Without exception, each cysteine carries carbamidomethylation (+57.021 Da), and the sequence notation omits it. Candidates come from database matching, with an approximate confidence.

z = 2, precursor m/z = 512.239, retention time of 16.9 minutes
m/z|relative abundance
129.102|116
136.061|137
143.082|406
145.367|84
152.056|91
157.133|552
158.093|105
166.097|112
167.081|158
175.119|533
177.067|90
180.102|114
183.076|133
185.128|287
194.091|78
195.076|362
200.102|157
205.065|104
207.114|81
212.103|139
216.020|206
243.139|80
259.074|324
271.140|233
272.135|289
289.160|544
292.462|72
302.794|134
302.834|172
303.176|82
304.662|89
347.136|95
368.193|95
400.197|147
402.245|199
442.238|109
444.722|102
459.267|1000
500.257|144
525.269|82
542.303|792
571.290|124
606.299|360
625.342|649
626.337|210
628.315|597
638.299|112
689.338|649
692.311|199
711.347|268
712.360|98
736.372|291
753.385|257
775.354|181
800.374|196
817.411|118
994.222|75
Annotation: 175.119 y1, 289.160 y2, 402.245 y3, 459.267 y4, 606.299 y5, 143.082 b2, 271.140 b3, 158.093 y1-NH3, 272.135 y2-NH3, 442.238 y4-NH3, 542.303 y5-CH4SO, 689.338 y6-CH4SO, 347.136 int AQM[+15.9949]
Plausible peptides:
1. AAQM[+15.9949]M[+15.9949]GINR (almost certain)
Modified residues: oxidation on M4 and oxidation on M5
Formula: C39H70N14O14S2
Calculated mass: 1022.4637 Da
Explained intensity: 40%
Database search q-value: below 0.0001
Protein's organism: Proteus mirabilis
Observed mass: 1022.463 Da

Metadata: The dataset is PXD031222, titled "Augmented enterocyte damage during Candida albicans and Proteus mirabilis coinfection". Organisms in this study: Candida albicans and Proteus mirabilis HI4320. Experimental condition: strain: HI4320; medium: KBM cell culture medium; treatment: none (unconditioned medium); time: 5 h. Digested with trypsin. The instrument used was Q Exactive HF.